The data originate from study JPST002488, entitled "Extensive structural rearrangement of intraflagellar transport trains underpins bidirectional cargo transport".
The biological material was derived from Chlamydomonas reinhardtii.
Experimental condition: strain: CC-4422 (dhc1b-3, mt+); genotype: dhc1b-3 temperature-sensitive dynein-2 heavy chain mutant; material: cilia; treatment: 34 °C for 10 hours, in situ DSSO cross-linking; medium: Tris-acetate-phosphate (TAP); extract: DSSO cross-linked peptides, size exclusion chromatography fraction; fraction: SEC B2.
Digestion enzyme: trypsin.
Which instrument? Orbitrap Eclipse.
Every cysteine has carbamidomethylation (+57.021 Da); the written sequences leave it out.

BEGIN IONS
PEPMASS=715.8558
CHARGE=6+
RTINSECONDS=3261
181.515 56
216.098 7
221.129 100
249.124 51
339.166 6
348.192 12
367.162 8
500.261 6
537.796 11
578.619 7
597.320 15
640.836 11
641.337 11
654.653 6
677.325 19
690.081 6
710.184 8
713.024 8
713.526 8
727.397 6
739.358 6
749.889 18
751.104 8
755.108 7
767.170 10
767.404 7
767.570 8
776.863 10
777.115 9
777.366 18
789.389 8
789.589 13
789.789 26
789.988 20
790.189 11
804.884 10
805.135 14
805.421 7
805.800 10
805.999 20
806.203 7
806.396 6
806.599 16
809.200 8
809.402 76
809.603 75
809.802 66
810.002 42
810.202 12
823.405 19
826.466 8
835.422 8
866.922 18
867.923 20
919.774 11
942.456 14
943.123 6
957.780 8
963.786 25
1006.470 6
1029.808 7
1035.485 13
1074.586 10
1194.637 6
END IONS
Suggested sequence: TFVIKVEEQISQMLDDHIAMTQSM(+15.99)AFSPYKKPFEER
Probability: 0.85
Also possible: anything else, 0.15
Modifications: oxidation on M24; Elemental formula: C191H297N47O59S3; Monoisotopic mass: 4289.0847 Da; Precursor mass error: +1.5 ppm; Bonds covered: 12 of 35; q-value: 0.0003; Source protein: Uncharacterized protein (CHLRE_09g392282v5, A0A2K3DE97); Protein positions: 1089-1124; Neutral mass: 4289.091 Da; Order not shown by the fragments: T1-F2, I4-Q9, I10-M13, L14-M20, T21-Q22, A25-F26, P28-K30, P32-R36
Fragment annotation:
221.129: a2
249.124: b2
339.166: y5 2+
348.192: b3
500.261: y12 3+
537.796: b9 2+
597.320: y9 2+
640.836: y10 2+
641.337: y10 2+ 13C
654.653: y16 3+
677.325: y5
713.024: prec-NH3 6+
749.889: y12 2+
767.404: b13 2+
805.421: y6
823.405: y13 2+
866.922: y14 2+
919.774: y23 3+
1074.586: b9